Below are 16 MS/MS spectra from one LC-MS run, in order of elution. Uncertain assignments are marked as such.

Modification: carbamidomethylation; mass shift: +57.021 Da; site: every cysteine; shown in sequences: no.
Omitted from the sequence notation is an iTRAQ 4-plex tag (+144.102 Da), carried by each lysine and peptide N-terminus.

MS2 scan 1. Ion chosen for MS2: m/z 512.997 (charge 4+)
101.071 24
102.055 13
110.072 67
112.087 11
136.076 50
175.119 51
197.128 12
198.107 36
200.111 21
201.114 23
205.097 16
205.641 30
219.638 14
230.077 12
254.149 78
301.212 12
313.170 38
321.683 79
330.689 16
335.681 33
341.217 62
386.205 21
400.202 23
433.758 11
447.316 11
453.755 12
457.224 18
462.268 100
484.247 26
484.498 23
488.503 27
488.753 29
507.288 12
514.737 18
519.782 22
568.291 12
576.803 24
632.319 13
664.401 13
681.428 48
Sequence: RHS[Phospho]YENDGGQPHKR
Certainty: high
Calculated mass: 2047.9581 Da | Bonds covered: 9 of 13 | Neutral mass: 2047.959 Da
Peak annotations: [(101.071, "Q immonium"), (102.055, "E immonium"), (110.072, "H immonium"), (112.087, "R-NH3 immonium"), (136.076, "Y immonium"), (175.119, "y1"), (219.638, "b2²⁺"), (230.077, "int. ND"), (254.149, "b3-H3PO4²⁺"), (301.212, "b1"), (335.681, "b4-H3PO4²⁺"), (341.217, "y4²⁺"), (400.202, "b5-H3PO4²⁺"), (433.758, "y6²⁺"), (447.316, "y2"), (453.755, "y7-NH3²⁺"), (457.224, "b6-H3PO4²⁺"), (462.268, "y7²⁺"), (488.503, "precursor-H3PO4⁴⁺"), (488.753, "precursor-H3PO4⁴⁺+i"), (507.288, "b3-H3PO4"), (514.737, "b7-H3PO4²⁺"), (519.782, "y8²⁺"), (568.291, "y9-NH3²⁺"), (576.803, "y9²⁺"), (632.319, "y10-H2O²⁺"), (664.401, "y4-NH3"), (681.428, "y4")]

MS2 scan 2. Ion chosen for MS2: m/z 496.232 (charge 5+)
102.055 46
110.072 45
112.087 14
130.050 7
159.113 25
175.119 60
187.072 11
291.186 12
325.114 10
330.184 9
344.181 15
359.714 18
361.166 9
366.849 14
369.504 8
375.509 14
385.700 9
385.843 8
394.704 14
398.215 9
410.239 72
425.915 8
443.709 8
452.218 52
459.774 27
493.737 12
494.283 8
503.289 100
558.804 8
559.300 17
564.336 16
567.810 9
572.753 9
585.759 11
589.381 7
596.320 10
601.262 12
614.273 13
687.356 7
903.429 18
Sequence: REEQTDT[Phospho]SDGESVTHHIRR
Certainty: medium
Close rivals: REEQTDTS[Phospho]DGESVTHHIRR (very low); REEQTDTSDGES[Phospho]VTHHIRR (very low)
Neutral mass: 2476.124 Da
Peak annotations for the first candidate: [(102.055, "E immonium"), (110.072, "H immonium"), (112.087, "R-NH3 immonium"), (175.119, "y1"), (187.072, "int. GE"), (291.186, "y4²⁺"), (344.181, "b4²⁺"), (359.714, "y5²⁺"), (385.700, "b5-H2O²⁺"), (394.704, "b5²⁺"), (410.239, "y6²⁺"), (443.709, "b6-NH3²⁺"), (452.218, "b6²⁺"), (459.774, "y7²⁺"), (493.737, "b7-H3PO4²⁺"), (494.283, "y8-H2O²⁺"), (503.289, "y8²⁺"), (558.804, "y9-H2O²⁺"), (559.300, "b3"), (564.336, "y4-NH3"), (567.810, "y9²⁺"), (596.320, "y10²⁺"), (687.356, "b4"), (903.429, "b6")]

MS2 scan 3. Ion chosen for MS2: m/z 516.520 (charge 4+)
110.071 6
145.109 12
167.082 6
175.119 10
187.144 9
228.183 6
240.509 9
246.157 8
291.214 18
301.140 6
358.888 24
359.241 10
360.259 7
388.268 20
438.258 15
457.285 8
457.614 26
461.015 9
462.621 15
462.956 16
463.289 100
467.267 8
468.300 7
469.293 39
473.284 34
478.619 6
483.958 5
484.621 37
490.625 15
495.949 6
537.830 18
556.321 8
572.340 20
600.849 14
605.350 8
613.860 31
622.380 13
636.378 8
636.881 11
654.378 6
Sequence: TLNM[Oxidation]TTS[Phospho]PEEKRK
Certainty: fairly high
Calculated mass: 2062.0495 Da | Bonds covered: 6 of 12 | Neutral mass: 2062.051 Da
Peak annotations: [(145.109, "tag ion"), (240.509, "y3³⁺"), (246.157, "b1"), (291.214, "y1"), (358.888, "y6³⁺"), (359.241, "b2"), (360.259, "y3²⁺"), (473.284, "b3"), (537.830, "y6²⁺"), (556.321, "b4-CH4SO"), (572.340, "y7-H3PO4²⁺")]

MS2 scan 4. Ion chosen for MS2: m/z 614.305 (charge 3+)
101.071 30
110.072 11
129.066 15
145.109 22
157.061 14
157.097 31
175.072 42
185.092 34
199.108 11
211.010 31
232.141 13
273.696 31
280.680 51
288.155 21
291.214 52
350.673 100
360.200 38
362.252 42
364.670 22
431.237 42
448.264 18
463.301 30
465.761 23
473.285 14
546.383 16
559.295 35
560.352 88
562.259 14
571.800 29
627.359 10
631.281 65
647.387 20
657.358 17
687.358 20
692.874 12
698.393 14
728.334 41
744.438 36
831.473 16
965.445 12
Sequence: SQAQQPQKEAALS[Phospho]S
Certainty: medium
Close rivals: SQAQQPQKEAALSS[Phospho] (very low)
Neutral mass: 1839.893 Da
Peak annotations for the first candidate: [(101.071, "Q immonium"), (145.109, "tag ion"), (175.072, "y2-H3PO4"), (232.141, "b1"), (288.155, "y3-H3PO4"), (360.200, "b2"), (431.237, "b3"), (473.285, "int. KEA"), (559.295, "b4"), (627.359, "int. PQKE"), (657.358, "b9²⁺"), (687.358, "b5"), (692.874, "b10²⁺"), (698.393, "int. PQKEA"), (831.473, "y7-H3PO4")]

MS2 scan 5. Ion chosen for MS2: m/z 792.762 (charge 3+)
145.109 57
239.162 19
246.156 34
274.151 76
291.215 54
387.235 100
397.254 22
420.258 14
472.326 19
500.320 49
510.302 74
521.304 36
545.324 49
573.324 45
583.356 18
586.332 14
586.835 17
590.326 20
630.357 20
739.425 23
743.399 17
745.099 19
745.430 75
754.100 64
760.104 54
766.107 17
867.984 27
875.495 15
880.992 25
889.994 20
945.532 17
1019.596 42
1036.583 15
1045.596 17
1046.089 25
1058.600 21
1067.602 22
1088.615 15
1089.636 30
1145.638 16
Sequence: ELITTKDTS[Phospho]PEKTEK
Certainty: fairly high
Close rivals: ELITTKDT[Phospho]SPEKTEK (very low)
Calculated mass: 2375.2684 Da | Bonds covered: 9 of 14 | Neutral mass: 2375.264 Da
Peak annotations for the first candidate: [(145.109, "tag ion"), (246.156, "a1"), (274.151, "b1"), (291.215, "y1"), (387.235, "b2"), (397.254, "y4²⁺"), (420.258, "y2"), (472.326, "a3"), (500.320, "b3"), (510.302, "y6²⁺"), (521.304, "y3"), (545.324, "b7²⁺"), (583.356, "b4-H2O"), (586.835, "b8-H2O²⁺"), (590.326, "int. TTKD"), (630.357, "b9-H3PO4²⁺"), (743.399, "b11-H3PO4²⁺"), (760.104, "precursor-H3PO4³⁺"), (889.994, "y12-H3PO4²⁺"), (1019.596, "y6"), (1088.615, "y7-H3PO4"), (1089.636, "b7")]

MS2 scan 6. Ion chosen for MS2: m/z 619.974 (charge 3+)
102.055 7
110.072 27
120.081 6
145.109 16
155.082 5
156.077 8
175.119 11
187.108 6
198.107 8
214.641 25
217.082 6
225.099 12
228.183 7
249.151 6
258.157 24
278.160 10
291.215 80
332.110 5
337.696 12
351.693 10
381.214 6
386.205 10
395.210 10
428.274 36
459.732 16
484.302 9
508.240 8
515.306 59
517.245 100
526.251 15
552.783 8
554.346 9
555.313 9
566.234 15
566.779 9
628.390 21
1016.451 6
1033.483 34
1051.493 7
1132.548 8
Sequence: RQGS[Phospho]FSEDVISHK
Certainty: high
Calculated mass: 1856.9026 Da | Bonds covered: 5 of 12 | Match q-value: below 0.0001 | Neutral mass: 1856.900 Da
Peak annotations: [(102.055, "E immonium"), (110.072, "H immonium"), (120.081, "F immonium"), (145.109, "tag ion"), (214.641, "y2²⁺"), (217.082, "int. SE"), (225.099, "int. SH"), (249.151, "y3-H2O²⁺"), (258.157, "y3²⁺"), (278.160, "b4-H3PO4²⁺"), (291.215, "y1"), (332.110, "int. SED"), (351.693, "b5-H3PO4²⁺"), (395.210, "b6-H3PO4²⁺"), (428.274, "y2"), (459.732, "b7-H3PO4²⁺"), (515.306, "y3"), (517.245, "b8-H3PO4²⁺"), (555.313, "b4-H3PO4"), (566.234, "b8²⁺"), (566.779, "b9-H3PO4²⁺"), (628.390, "y4"), (1033.483, "b8-H3PO4"), (1132.548, "b9-H3PO4")]

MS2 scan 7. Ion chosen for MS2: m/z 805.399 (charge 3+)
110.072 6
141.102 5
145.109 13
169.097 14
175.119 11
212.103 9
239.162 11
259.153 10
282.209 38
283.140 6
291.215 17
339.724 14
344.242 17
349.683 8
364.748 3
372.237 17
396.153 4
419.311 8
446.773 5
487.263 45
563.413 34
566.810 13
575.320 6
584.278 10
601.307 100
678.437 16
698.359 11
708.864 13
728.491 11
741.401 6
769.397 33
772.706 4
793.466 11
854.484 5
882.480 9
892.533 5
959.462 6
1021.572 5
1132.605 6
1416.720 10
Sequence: GGIDNPAITS[Phospho]DQEVDDKK
Certainty: low
Close rivals: GGIDNPAIT[Phospho]SDQEVDDKK (low)
Neutral mass: 2413.175 Da
Peak annotations for the first candidate: [(141.102, "int. PA-CO"), (145.109, "tag ion"), (169.097, "int. PA"), (212.103, "int. NP"), (259.153, "b2"), (282.209, "y2²⁺"), (283.140, "int. NPA"), (291.215, "y1"), (339.724, "y3²⁺"), (344.242, "a3"), (372.237, "b3"), (446.773, "y5²⁺"), (487.263, "b4"), (563.413, "y2"), (566.810, "y7-NH3²⁺"), (575.320, "y7²⁺"), (584.278, "b5-NH3"), (601.307, "b5"), (678.437, "y3"), (698.359, "b6"), (741.401, "a7"), (769.397, "b7"), (793.466, "y4"), (854.484, "a8"), (882.480, "b8"), (892.533, "y5"), (1021.572, "y6"), (1132.605, "y7-NH3")]

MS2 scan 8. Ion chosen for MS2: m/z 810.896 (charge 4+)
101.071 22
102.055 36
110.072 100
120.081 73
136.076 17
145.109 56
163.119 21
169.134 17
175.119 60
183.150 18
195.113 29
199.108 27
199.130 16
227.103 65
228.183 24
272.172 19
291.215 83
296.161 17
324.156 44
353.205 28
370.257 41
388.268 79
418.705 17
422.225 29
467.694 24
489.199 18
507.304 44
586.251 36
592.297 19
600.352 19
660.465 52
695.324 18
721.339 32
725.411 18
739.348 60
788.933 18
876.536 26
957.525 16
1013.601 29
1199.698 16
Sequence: AHS[Phospho]STQPPEFDSGVETFSVHTDKPK
Certainty: low
Close rivals: AHSSTQPPEFDS[Phospho]GVETFSVHTDKPK (very low); AHSS[Phospho]TQPPEFDSGVETFSVHTDKPK (very low); AHSST[Phospho]QPPEFDSGVETFSVHTDKPK (very low)
Neutral mass: 3239.555 Da
Peak annotations for the first candidate: [(101.071, "Q immonium"), (102.055, "E immonium"), (110.072, "H immonium"), (120.081, "F immonium"), (145.109, "tag ion"), (195.113, "int. PP"), (199.108, "int. PE-CO"), (227.103, "int. PE"), (291.215, "y1"), (324.156, "int. PPE"), (353.205, "b2"), (370.257, "y2-H2O"), (388.268, "y2"), (422.225, "b3-H3PO4"), (489.199, "int. PEFD"), (507.304, "y6²⁺"), (586.251, "int. PPEFD"), (600.352, "y8²⁺"), (660.465, "y3"), (788.933, "y11²⁺"), (876.536, "y5"), (1013.601, "y6"), (1199.698, "y8")]

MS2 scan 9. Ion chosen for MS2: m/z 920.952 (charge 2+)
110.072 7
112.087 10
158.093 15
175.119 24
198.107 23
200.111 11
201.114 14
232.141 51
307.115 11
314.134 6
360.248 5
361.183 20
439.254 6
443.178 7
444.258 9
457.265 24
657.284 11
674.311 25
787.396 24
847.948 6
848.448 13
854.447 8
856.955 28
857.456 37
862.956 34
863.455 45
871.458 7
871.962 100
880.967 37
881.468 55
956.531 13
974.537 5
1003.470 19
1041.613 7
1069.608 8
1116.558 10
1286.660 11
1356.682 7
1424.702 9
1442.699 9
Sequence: RSS[Phospho]GLISELPSEEGR
Certainty: medium
Close rivals: RS[Phospho]SGLISELPSEEGR (very low)
Neutral mass: 1839.889 Da
Peak annotations for the first candidate: [(112.087, "R-NH3 immonium"), (158.093, "y1-NH3"), (175.119, "y1"), (232.141, "y2"), (314.134, "int. PSE"), (360.248, "a2"), (361.183, "y3"), (443.178, "int. PSEE"), (457.265, "b3-H3PO4"), (657.284, "y6-NH3"), (674.311, "y6"), (787.396, "y7"), (871.962, "precursor-H3PO4²⁺"), (956.531, "b8-H3PO4"), (1003.470, "y9"), (1069.608, "b9-H3PO4"), (1116.558, "y10"), (1286.660, "y12")]

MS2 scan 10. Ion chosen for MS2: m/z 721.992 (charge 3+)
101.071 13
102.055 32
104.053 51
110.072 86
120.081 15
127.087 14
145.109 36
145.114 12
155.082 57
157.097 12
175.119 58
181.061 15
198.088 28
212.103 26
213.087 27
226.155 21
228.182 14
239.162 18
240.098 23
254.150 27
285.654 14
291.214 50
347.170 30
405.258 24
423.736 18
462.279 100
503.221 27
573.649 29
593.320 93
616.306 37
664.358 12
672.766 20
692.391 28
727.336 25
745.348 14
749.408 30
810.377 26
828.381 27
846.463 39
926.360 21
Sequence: SDSS[Phospho]LETMENPGVMGNK
Certainty: medium
Close rivals: SDS[Phospho]SLETMENPGVMGNK (very low)
Neutral mass: 2162.954 Da
Peak annotations for the first candidate: [(102.055, "E immonium"), (104.053, "M immonium"), (127.087, "int. PG-CO"), (145.109, "tag ion"), (155.082, "int. PG"), (157.097, "int. GV"), (212.103, "int. NP"), (254.150, "int. PGV"), (291.214, "y1"), (347.170, "b2"), (405.258, "y2"), (423.736, "y7²⁺"), (462.279, "y3"), (503.221, "b4-H3PO4"), (593.320, "y4"), (616.306, "b5-H3PO4"), (692.391, "y5"), (745.348, "b6-H3PO4"), (749.408, "y6"), (846.463, "y7"), (926.360, "b7-H2O")]

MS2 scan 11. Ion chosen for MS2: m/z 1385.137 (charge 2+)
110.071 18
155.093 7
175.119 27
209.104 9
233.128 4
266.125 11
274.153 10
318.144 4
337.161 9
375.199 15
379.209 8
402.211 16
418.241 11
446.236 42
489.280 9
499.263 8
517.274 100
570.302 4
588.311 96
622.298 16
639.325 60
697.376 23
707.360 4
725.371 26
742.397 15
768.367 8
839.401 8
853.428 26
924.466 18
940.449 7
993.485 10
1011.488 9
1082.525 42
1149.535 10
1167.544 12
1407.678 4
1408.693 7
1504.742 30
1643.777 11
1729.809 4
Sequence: ETAAAHQAS[Phospho]SSPPIDAATAEPYGFR
Certainty: low
Close rivals: ETAAAHQASSS[Phospho]PPIDAATAEPYGFR (low); ETAAAHQASS[Phospho]SPPIDAATAEPYGFR (very low)
Neutral mass: 2768.259 Da
Peak annotations for the first candidate: [(110.071, "H immonium"), (175.119, "y1"), (209.104, "int. AH"), (266.125, "int. HQ"), (274.153, "b1"), (318.144, "int. PYG"), (337.161, "int. AHQ"), (375.199, "b2"), (379.209, "y3"), (418.241, "a3"), (446.236, "b3"), (489.280, "a4"), (499.263, "b4-H2O"), (517.274, "b4"), (570.302, "b5-H2O"), (588.311, "b5"), (622.298, "y5-NH3"), (639.325, "y5"), (697.376, "a6"), (707.360, "b6-H2O"), (725.371, "b6"), (768.367, "y6"), (839.401, "y7"), (853.428, "b7"), (924.466, "b8"), (940.449, "y8"), (993.485, "b9-H3PO4"), (1011.488, "y9"), (1082.525, "y10"), (1167.544, "b11-H3PO4"), (1407.678, "y13"), (1408.693, "y13+i"), (1504.742, "y14")]

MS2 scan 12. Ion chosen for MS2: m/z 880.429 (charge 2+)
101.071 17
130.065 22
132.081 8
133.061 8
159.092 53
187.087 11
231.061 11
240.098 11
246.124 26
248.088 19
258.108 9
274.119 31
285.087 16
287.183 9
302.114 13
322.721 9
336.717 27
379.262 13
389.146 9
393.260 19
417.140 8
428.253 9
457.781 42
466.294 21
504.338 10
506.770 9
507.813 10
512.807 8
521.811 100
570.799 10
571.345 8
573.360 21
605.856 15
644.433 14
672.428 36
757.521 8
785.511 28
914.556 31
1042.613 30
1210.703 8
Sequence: SKS[Phospho]VIEQVSWDN
Certainty: medium
Close rivals: S[Phospho]KSVIEQVSWDN (very low)
Neutral mass: 1758.843 Da
Peak annotations for the first candidate: [(101.071, "Q immonium"), (133.061, "y1"), (159.092, "W immonium"), (231.061, "y2-NH3"), (240.098, "int. EQ-H2O"), (246.124, "int. SW-CO"), (248.088, "y2"), (258.108, "int. EQ"), (274.119, "int. SW"), (302.114, "int. WD"), (389.146, "int. SWD"), (417.140, "y3-NH3"), (457.781, "b6-H3PO4²⁺"), (504.338, "b2"), (506.770, "b6²⁺"), (521.811, "b7-H3PO4²⁺"), (570.799, "b7²⁺"), (571.345, "b8-H3PO4²⁺"), (573.360, "b3-H3PO4"), (672.428, "b4-H3PO4"), (785.511, "b5-H3PO4"), (914.556, "b6-H3PO4"), (1042.613, "b7-H3PO4")]

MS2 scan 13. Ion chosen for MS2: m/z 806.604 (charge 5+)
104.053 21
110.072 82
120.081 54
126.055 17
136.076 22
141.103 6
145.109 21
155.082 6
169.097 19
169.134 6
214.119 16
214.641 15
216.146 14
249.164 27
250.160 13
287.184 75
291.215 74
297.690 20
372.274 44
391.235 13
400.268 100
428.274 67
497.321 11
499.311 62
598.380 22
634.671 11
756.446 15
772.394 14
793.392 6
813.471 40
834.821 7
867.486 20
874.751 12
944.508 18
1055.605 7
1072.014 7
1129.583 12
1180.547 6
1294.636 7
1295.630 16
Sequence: AAIPPPVYEEPDRPRS[Phospho]PTGPSNSFLANMGGTVAHK
Certainty: low
Close rivals: AAIPPPVYEEPDRPRSPTGPSNS[Phospho]FLANMGGTVAHK (very low); AAIPPPVYEEPDRPRSPTGPS[Phospho]NSFLANMGGTVAHK (very low); AAIPPPVYEEPDRPRSPT[Phospho]GPSNSFLANMGGTVAHK (very low)
Neutral mass: 4027.984 Da
Peak annotations for the first candidate: [(104.053, "M immonium"), (110.072, "H immonium"), (120.081, "F immonium"), (136.076, "Y immonium"), (145.109, "tag ion"), (155.082, "int. GP"), (214.641, "y2²⁺"), (216.146, "b1"), (250.160, "y3²⁺"), (287.184, "b2"), (291.215, "y1"), (372.274, "a3"), (391.235, "int. PPPV"), (400.268, "b3"), (428.274, "y2"), (497.321, "b4"), (499.311, "y3"), (598.380, "y4"), (756.446, "y6"), (813.471, "y7"), (944.508, "y8"), (1129.583, "y10"), (1294.636, "y23-H2O²⁺")]

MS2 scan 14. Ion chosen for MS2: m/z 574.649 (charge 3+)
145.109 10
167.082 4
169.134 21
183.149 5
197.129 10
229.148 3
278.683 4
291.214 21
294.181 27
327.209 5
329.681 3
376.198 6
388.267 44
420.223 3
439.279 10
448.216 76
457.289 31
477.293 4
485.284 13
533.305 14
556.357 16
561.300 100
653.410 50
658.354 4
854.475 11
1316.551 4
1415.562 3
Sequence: SSELPLTVPVS[Phospho]PK
Certainty: high
Calculated mass: 1720.9256 Da | Bonds covered: 6 of 12 | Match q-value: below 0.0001 | Neutral mass: 1720.925 Da
Peak annotations: [(145.109, "tag ion"), (169.134, "int. VP-CO"), (197.129, "int. VP"), (229.148, "y3-H3PO4²⁺"), (278.683, "y4-H3PO4²⁺"), (291.214, "y1"), (327.209, "y5-H3PO4²⁺"), (376.198, "y5²⁺"), (388.267, "y2"), (420.223, "a3"), (448.216, "b3"), (457.289, "y3-H3PO4"), (533.305, "a4"), (556.357, "y4-H3PO4"), (561.300, "b4"), (653.410, "y5-H3PO4"), (658.354, "b5"), (854.475, "b7-H2O")]

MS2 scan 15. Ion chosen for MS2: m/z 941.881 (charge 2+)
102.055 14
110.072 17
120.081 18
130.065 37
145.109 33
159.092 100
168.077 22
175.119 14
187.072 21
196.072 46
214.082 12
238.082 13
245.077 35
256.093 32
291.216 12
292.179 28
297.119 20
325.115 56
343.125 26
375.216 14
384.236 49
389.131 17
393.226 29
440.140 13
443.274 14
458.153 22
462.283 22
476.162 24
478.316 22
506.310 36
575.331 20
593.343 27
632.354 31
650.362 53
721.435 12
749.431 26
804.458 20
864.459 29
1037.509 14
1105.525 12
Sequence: FTLSGVDGDS[Phospho]WSSGED
Certainty: low
Close rivals: FTLSGVDGDSWSS[Phospho]GED (very low); FTLSGVDGDSWS[Phospho]SGED (very low)
Neutral mass: 1881.747 Da
Peak annotations for the first candidate: [(102.055, "E immonium"), (120.081, "F immonium"), (145.109, "tag ion"), (159.092, "W immonium"), (187.072, "int. GE"), (245.077, "y2-H2O"), (292.179, "b1"), (375.216, "b2-H2O"), (389.131, "y4-H2O"), (393.226, "b2"), (476.162, "y5-H2O"), (478.316, "a3"), (506.310, "b3"), (575.331, "b4-H2O"), (593.343, "b4"), (632.354, "b5-H2O"), (650.362, "b5"), (721.435, "a6"), (749.431, "b6"), (864.459, "b7"), (1105.525, "b10-H3PO4")]

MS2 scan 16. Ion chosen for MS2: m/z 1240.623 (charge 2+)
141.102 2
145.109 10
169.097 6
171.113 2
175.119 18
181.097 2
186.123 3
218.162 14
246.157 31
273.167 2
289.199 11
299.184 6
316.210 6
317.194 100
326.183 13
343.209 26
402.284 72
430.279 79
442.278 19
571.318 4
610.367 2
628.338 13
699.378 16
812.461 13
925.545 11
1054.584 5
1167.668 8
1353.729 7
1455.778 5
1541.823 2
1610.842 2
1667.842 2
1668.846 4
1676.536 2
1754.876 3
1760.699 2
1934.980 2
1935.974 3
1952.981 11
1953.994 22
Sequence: TALPTSGS[Phospho]STGELELLAGEVPAR
Certainty: low
Close rivals: TALPTS[Phospho]GSSTGELELLAGEVPAR (very low); TALPT[Phospho]SGSSTGELELLAGEVPAR (very low)
Neutral mass: 2479.231 Da
Peak annotations for the first candidate: [(141.102, "int. PA-CO"), (145.109, "tag ion"), (169.097, "int. PA"), (175.119, "y1"), (218.162, "a1"), (246.157, "b1"), (289.199, "a2"), (299.184, "b2-H2O"), (317.194, "b2"), (326.183, "y3-NH3"), (343.209, "y3"), (402.284, "a3"), (430.279, "b3"), (442.278, "y4"), (571.318, "y5"), (610.367, "b5-H2O"), (628.338, "y6"), (699.378, "y7"), (812.461, "y8"), (925.545, "y9"), (1054.584, "y10"), (1167.668, "y11"), (1353.729, "y13"), (1541.823, "y15"), (1610.842, "y16-H3PO4"), (1667.842, "y17-H3PO4"), (1754.876, "y18-H3PO4"), (1952.981, "y20-H3PO4"), (1953.994, "y20-H3PO4+i")]

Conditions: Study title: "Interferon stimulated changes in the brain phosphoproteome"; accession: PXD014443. Sample species: Mus musculus. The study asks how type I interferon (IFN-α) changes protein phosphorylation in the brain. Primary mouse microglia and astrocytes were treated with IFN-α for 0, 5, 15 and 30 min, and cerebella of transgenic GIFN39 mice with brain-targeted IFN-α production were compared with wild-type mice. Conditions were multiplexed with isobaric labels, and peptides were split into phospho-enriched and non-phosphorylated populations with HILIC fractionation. The sample: material: primary astrocytes; extract: singly phosphorylated peptides; fraction: 2. The protein sample was treated with trypsin for digestion. Instrument | Q Exactive.